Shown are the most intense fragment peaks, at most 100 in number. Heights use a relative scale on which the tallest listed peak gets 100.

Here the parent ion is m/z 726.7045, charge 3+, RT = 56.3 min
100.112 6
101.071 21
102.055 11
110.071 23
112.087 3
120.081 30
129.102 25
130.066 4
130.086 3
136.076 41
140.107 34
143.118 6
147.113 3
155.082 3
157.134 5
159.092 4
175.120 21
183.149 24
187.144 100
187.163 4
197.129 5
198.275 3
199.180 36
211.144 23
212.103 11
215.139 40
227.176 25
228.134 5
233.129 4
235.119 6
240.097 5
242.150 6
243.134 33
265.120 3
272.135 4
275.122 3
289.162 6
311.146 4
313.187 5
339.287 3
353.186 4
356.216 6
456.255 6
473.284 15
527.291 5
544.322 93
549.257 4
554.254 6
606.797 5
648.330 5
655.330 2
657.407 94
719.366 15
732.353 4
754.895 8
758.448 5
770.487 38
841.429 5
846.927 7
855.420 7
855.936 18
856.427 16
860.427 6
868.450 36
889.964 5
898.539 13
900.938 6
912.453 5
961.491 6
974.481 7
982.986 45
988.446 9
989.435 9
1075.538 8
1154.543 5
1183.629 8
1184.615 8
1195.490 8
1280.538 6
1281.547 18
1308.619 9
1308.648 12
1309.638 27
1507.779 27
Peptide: TLNDMRQEYEQLIAK(prop)NR
How sure: 90%
Competing matches: n/a
Modified residues: propionylation on K15
Elemental formula: C92H152N28O31S
Calculated mass: 2177.0899 Da
Intensity explained: 43%
Bond coverage: 9 of 16
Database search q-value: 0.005
Protein match: Keratin, type I cytoskeletal 9 (KRT9, P35527)
Residues: 322-338
Organism: Homo sapiens
Residues whose order the peaks leave open: T1-L2, N3-E8, Y9-E10
Labelled peaks:
imm(Q): 101.071
imm(E): 102.055
imm(R-NH3): 112.087
imm(Y): 136.076
y1: 175.120
a2: 187.144
b2-H2O: 197.129
b2: 215.139
y2-NH3: 272.135
y2: 289.162
y3-NH3: 456.255
y3: 473.284
y4-NH3: 527.291
y4: 544.322
y15^3: 655.330
y5: 657.407
y6: 770.487
y7: 898.539
b8: 988.446
b10: 1280.538

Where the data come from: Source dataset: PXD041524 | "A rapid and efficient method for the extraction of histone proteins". Species: Saccharomyces cerevisiae. The study develops a filter-aided sample preparation method using acidified ethanol to extract histones from yeast and mammalian cells, aiming to preserve histone integrity and prevent H3 N-terminal clipping. Histone modifications are then profiled by LC-MS/MS, including in fungal clinical isolates available in small amounts. Enzyme: trypsin. MS used: Q Exactive HF.